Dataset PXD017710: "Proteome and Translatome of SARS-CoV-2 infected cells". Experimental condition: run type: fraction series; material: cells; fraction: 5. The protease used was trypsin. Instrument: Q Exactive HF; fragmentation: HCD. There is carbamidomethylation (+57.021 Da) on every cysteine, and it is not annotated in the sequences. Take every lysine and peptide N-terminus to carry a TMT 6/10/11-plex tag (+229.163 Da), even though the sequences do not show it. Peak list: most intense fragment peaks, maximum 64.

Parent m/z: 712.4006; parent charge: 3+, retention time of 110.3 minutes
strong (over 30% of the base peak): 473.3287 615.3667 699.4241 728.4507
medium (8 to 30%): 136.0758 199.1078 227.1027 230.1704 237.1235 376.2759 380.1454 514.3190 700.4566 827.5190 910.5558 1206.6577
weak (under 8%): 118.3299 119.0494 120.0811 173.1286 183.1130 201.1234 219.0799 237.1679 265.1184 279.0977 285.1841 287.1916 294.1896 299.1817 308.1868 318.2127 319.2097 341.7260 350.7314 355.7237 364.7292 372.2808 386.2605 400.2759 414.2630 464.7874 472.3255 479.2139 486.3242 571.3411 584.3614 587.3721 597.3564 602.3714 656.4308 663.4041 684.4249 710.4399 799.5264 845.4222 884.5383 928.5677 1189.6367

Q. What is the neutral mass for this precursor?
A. Computed: 2134.180 Da. Method: (m/z − 1.00728) × 3.

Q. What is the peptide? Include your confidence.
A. GINTLVTYDMVPEPK
Certainty: 0.99

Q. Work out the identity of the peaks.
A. y1 at 376.2759; y2 at 473.3287; y2^2+ at 237.1679; y3 at 602.3714; y4 at 699.4241; b1 at 287.1916; b2 at 400.2759; b3 at 514.3190; b4 at 615.3667; b5 at 728.4507; b6 at 827.5190; b7 at 928.5677; b9 at 1206.6577; y3-H2O at 584.3614; b4-H2O at 597.3564; b5-H2O at 710.4399; b7-H2O at 910.5558; b9-NH3 at 1189.6367; a2 at 372.2808; a3 at 486.3242; a4 at 587.3721; a5 at 700.4566; a6 at 799.5264; int(VT-CO) at 173.1286; int(VT-H2O) at 183.1130; int(PE-CO) at 199.1078; int(VT) at 201.1234; int(PE) at 227.1027; int(TY-CO) at 237.1235; int(TY) at 265.1184; int(YD) at 279.0977; int(TYD) at 380.1454; int(VTYD) at 479.2139; immonium Y at 136.0758; intact tag at 230.1704

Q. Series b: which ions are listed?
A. b1, b2, b3, b4, b5, b6, b7 and b9.

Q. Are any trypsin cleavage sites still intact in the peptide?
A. No site was missed.